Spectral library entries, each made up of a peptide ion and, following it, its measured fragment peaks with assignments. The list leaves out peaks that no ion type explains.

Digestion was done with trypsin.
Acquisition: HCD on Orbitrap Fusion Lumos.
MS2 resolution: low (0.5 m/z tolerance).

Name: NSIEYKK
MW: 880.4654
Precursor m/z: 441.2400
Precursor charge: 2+
m/z | Relative intensity | annotation
174.09 | 48 | a2
184.10 | 9 | b2-H2O
202.07 | 36 | b2
257.18 | 7 | y2-H2O
275.21 | 33 | y2
297.23 | 17 | b3-H2O
315.20 | 17 | b3
384.43 | 34 | y6++
421.22 | 10 | y3-NH3
427.27 | 5 | b4-NH3
432.57 | 45 | precursor-H2O++
438.34 | 50 | y3
444.27 | 6 | b4
567.35 | 100 | y4
568.32 | 31 | y4 isotope
680.45 | 92 | y5
681.48 | 42 | y5 isotope
749.47 | 6 | y6-H2O
767.50 | 71 | y6
768.47 | 37 | y6 isotope
ID confidence: 98%

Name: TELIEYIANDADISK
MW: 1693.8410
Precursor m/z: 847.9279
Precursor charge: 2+
m/z | Relative intensity | annotation
203.21 | 21 | a2
231.21 | 100 | b2
234.20 | 16 | y2
326.25 | 7 | b3-H2O
344.27 | 86 | b3
347.28 | 11 | y3
429.34 | 8 | a4
457.31 | 14 | b4
462.34 | 20 | y4
533.39 | 20 | y5
534.38 | 4 | y5 isotope
558.38 | 4 | a5
568.38 | 7 | b5-H2O
586.38 | 9 | b5
648.40 | 15 | y6
731.45 | 6 | b6-H2O
745.43 | 5 | y7-NH3
749.50 | 11 | b6
762.46 | 31 | y7
763.42 | 16 | y7 isotope
816.47 | 5 | y8-NH3
833.52 | 77 | y8
834.53 | 28 | y8 isotope
946.54 | 46 | y9
947.52 | 18 | y9 isotope
1047.57 | 5 | b9
1109.66 | 58 | y10
1110.60 | 27 | y10 isotope
1220.64 | 13 | y11-H2O
1238.64 | 73 | y11
1239.62 | 40 | y11 isotope
1351.74 | 26 | y12
1352.73 | 16 | y12 isotope
1464.80 | 9 | y13
1465.77 | 6 | y13 isotope
ID confidence: 99%

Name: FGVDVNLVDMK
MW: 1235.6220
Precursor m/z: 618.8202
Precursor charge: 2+
m/z | Relative intensity | annotation
177.13 | 11 | a2
187.11 | 10 | b2-H2O
205.13 | 41 | b2
278.15 | 27 | y2
304.21 | 10 | b3
393.17 | 28 | y3
394.18 | 8 | y3 isotope
401.16 | 6 | b4-H2O
419.23 | 26 | b4
420.22 | 6 | b4 isotope
490.28 | 9 | a5
492.29 | 23 | y4
518.28 | 7 | b5
605.40 | 15 | y5
606.31 | 5 | y5 isotope
615.22 | 5 | b6-NH3
702.43 | 5 | y6-NH3
719.42 | 58 | y6
720.45 | 17 | y6 isotope
818.48 | 36 | y7
819.43 | 16 | y7 isotope
916.52 | 5 | y8-NH3
933.48 | 100 | y8
934.52 | 38 | y8 isotope
1032.54 | 23 | y9
1033.58 | 11 | y9 isotope
1089.66 | 49 | y10
ID confidence: 99%

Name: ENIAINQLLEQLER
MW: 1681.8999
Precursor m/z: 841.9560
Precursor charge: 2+
m/z | Relative intensity | annotation
175.04 | 16 | y1
216.15 | 6 | a2
226.08 | 14 | b2-H2O
244.05 | 43 | b2
304.18 | 6 | y2
329.17 | 6 | a3
339.14 | 24 | b3-H2O
357.20 | 27 | b3
410.23 | 20 | b4-H2O
417.28 | 6 | y3
428.21 | 24 | b4
524.32 | 6 | b5-NH3
541.34 | 6 | b5
545.25 | 19 | y4
546.31 | 6 | y4 isotope
674.36 | 31 | y5
675.35 | 5 | y5 isotope
766.49 | 6 | b7-NH3
787.53 | 26 | y6
788.46 | 12 | y6 isotope
900.57 | 30 | y7
901.61 | 12 | y7 isotope
1011.54 | 9 | y8-NH3
1028.65 | 26 | y8
1029.66 | 9 | y8 isotope
1125.51 | 12 | y9-NH3
1126.69 | 8 | y9-NH3 isotope
1142.67 | 100 | y9
1143.63 | 51 | y9 isotope
1238.72 | 9 | y10-NH3 or a11
1255.69 | 44 | y10
1256.64 | 29 | y10 isotope
1266.59 | 5 | b11
1326.78 | 59 | y11
1327.75 | 36 | y11 isotope
ID confidence: 99%

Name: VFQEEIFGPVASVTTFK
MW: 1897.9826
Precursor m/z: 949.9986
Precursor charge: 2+
m/z | Relative intensity | annotation
229.07 | 28 | b2-H2O
375.20 | 43 | b3
496.23 | 35 | y4
615.36 | 35 | b5-H2O
682.40 | 45 | y6
753.40 | 36 | y7
1006.68 | 100 | y10
1007.65 | 56 | y10 isotope
1153.67 | 99 | y11
1154.58 | 68 | y11 isotope
1266.70 | 43 | y12
1267.76 | 30 | y12 isotope
1395.80 | 32 | y13
ID confidence: 99%